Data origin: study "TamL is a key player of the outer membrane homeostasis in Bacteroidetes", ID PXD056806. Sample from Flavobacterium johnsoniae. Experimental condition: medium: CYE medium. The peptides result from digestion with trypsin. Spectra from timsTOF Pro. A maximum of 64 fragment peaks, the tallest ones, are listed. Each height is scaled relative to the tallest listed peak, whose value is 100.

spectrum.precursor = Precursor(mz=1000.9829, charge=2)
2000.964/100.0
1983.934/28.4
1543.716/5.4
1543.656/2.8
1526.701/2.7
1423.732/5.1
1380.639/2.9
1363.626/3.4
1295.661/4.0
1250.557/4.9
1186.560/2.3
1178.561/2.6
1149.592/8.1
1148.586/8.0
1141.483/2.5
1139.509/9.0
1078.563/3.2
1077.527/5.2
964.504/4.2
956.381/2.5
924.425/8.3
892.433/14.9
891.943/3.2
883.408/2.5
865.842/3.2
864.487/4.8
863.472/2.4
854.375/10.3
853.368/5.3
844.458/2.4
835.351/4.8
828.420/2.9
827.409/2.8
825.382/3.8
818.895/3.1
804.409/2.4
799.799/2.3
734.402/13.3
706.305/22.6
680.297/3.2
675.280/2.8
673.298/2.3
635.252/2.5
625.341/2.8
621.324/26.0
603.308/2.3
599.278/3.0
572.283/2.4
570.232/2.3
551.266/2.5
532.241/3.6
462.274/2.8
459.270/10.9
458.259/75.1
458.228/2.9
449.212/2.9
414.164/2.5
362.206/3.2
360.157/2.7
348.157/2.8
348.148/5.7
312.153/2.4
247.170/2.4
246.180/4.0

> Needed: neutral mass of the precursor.
1999.951 Da, which is the difference m/z − 1.00728 multiplied by 2.

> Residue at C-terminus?
It is lysine (K).

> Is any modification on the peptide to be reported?
Nope.

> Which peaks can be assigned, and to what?
mz,ion
246.180,y2
312.153,int(PDV)
348.157,b3
449.212,b4
458.259,y4
603.308,y5-H2O
621.324,y5
706.305,b6
734.402,y6
818.895,y14-NH3^2+
825.382,a7
827.409,y14^2+
835.351,b7-H2O
844.458,y7-H2O
853.368,b7
883.408,y15-NH3^2+
891.943,y15^2+
924.425,b8
1139.509,b10
1148.586,y10
1149.592,y10 M+1
1250.557,b11-NH3
1295.661,y11
1363.626,b12-NH3
1380.639,b12
1423.732,y12
1526.701,b13-NH3
1543.716,b13
2000.964,p

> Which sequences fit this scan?
- AFETEQFANTQLYPDVK, firm

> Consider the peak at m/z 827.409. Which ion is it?
It is y14^2+ at m/z 827.409: the last 14 residues (TEQFANTQLYPDVK), charge 2+.

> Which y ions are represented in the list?
y2, y4, y5, y6, y10, y11, y12, y14 and y15.

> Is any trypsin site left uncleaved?
No, none.